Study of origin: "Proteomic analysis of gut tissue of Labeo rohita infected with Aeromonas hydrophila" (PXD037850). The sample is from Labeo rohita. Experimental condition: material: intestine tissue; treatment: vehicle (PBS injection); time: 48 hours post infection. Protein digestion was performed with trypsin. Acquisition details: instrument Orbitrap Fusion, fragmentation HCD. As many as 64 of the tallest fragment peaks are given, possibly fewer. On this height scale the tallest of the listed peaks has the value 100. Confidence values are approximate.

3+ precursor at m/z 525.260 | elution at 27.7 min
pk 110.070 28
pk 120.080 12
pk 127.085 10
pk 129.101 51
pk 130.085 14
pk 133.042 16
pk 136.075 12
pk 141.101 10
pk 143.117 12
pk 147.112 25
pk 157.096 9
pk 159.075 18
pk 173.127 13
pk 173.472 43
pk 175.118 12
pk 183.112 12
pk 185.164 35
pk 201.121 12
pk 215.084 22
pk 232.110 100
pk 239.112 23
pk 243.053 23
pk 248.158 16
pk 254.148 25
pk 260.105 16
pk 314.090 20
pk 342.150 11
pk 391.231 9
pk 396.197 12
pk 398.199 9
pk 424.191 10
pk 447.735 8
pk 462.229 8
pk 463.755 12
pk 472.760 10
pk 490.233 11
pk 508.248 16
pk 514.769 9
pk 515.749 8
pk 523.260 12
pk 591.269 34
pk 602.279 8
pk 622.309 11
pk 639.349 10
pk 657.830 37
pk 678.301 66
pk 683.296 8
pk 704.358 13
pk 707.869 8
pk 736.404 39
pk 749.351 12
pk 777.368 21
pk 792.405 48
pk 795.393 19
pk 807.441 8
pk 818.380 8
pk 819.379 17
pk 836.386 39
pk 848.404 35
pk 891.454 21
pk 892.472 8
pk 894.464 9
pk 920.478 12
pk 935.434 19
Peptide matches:
* C(cam)VATNHVGSSEALTK 0.99
Theoretical neutral mass: 1572.7566 Da
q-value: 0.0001
Species: Labeo rohita
Precursor neutral mass: 1572.758 Da
Ion assignments: 147.112 y1, 248.158 y2, 792.405 y8, 514.769 y10^2+, 622.309 y12^2+, 657.830 y13^2+, 260.105 b2, 683.296 b6, 342.150 b6^2+, 129.101 y1-18, 130.085 y1-17, 133.042 a1, 232.110 a2, 424.191 internal-ATNH, 110.070 imm(H)